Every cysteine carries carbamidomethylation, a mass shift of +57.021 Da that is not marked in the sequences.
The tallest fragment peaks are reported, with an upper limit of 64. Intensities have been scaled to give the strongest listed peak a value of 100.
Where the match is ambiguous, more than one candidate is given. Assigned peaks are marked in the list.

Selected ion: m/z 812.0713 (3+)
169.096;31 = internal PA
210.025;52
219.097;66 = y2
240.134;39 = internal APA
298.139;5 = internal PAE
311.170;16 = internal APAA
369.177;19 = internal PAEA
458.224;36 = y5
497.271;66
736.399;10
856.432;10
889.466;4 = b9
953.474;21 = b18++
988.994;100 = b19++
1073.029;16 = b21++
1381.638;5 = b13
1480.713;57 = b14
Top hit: ATVTDKSVSYEEAVKPAEAPAAAE
Confidence: 0.90
Mass error: +0.4 ppm
Share of listed intensity explained: 75%
Cleavages seen: 7 of 23
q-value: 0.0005

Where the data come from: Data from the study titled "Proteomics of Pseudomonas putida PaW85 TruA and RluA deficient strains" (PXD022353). The origin of the sample is Pseudomonas putida KT2440. Sample conditions: strain: PaW85 (KT2440 isogenic); material: whole cells; genotype: wild type; medium: M9 glucose + casamino acids; time: mid-log phase. Enzyme used for proteolysis: trypsin. These spectra were measured on LTQ Orbitrap XL.